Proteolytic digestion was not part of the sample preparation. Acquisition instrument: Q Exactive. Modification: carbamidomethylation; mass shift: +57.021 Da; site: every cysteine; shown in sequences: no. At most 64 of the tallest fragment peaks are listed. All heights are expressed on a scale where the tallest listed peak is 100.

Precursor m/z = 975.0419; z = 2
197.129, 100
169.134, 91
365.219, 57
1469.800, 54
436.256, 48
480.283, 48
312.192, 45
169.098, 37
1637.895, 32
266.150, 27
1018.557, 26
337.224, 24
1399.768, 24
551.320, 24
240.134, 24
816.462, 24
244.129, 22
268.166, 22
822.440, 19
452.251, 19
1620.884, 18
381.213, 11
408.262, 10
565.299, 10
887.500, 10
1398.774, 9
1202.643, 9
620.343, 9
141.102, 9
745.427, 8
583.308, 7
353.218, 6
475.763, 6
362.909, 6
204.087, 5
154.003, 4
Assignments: 312.192 (y3 +PVP); 480.283 (y5 +PA); 551.320 (y6 +A); 583.308 (b5); 822.440 (b8 +PAA); 1018.557 (b10 +PV); 1202.643 (b12 +PS); 1398.774 (b14 +PV); 1469.800 (b15 +A); 1637.895 (b17 +PA); 197.129 (y2-H2O); 365.219 (y4-H2O); 816.462 (y9-H2O); 565.299 (b5-H2O); 240.134 (int(PAA)); 266.150 (int(PAP)); 268.166 (int(VPA)); 381.213 (int(PVPS)); 436.256 (int(PVPAA)); 452.251 (int(PSPVA))
Top candidate: EEKPVPAAPVPSPVAPAPVP [0.90]
Chemical formula: C91H145N21O26
Theoretical neutral mass: 1948.0670 Da
Error: +1.2 ppm
Backbone bonds with an ion: 7 of 19
Protein match: Jupiter microtubule associated homolog 1 (Jpt1, P97825)
Protein's organism: Mus musculus
Order not shown by the fragments: E1-V5, P6-A8, P9-V10, P11-S12, P13-V14, P16-A17, P18-P20